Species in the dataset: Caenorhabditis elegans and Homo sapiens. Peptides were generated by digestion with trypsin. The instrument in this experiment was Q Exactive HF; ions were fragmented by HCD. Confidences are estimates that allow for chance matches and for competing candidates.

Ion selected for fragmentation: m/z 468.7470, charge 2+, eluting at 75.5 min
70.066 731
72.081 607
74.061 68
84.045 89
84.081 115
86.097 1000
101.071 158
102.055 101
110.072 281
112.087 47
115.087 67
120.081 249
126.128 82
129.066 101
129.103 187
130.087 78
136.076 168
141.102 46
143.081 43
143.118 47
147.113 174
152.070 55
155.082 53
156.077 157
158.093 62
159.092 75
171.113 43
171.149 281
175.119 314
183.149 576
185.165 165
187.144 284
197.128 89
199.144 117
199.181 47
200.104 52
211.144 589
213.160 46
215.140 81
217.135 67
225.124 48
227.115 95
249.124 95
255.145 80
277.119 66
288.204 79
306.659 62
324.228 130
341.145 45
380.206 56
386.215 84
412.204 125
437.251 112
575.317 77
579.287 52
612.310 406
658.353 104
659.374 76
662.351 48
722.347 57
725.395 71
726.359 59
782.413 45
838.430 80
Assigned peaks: 70.07: Imm-P; 72.08: Imm-V; 84.05: Imm-E-18; 84.08: Imm-K-17; 86.10: Imm-L/I; 102.06: Imm-E; 120.08: Imm-F; 129.10: y1-18; 130.09: y1-17; 147.11: y1; 183.15: a2; 211.14: b2; 249.12: internal-FE-28; 277.12: internal-FE; 380.21: y7-64^2; 412.20: y7^2; 579.29: y5; 662.35: y6-64; 726.36: y6
Possible sequences: {"LPFEVM[+15.9949]GK": "70%"}
Precursor neutral mass: 935.479 Da